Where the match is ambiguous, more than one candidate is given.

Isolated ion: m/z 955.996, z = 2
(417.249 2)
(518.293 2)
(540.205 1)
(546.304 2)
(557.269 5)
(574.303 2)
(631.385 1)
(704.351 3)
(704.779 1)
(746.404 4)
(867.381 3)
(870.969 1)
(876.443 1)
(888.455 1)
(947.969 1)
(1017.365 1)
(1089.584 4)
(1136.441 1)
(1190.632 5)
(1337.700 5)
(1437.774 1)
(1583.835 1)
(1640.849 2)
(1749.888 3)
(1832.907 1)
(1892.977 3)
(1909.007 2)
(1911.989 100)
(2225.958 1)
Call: GNVGFVFTK(+86.04)EDLTEIR 0.90
PTMs: hydroxyisobutyrylation on K9
Protein's organism: Mus musculus
Order not shown by the fragments: G1-V3, F5-V6, K9-E10, E14-R16
Fragment assignments:
417.249: y3
518.293: y4
546.304: a6
557.269: b6-NH3
574.303: b6
631.385: y5
704.351: b7-NH3
746.404: y6
1089.584: y8
1190.632: y9
1337.700: y10
1583.835: y12
1640.849: y13

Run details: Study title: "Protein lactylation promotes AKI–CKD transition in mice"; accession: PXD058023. The biological source of the sample is Mus musculus. Conditions of this sample: material: kidney. Enzyme: trypsin. Run on timsTOF Pro. These are deconvoluted peaks, so an ion of higher charge, the precursor included, can appear at its 1+ m/z.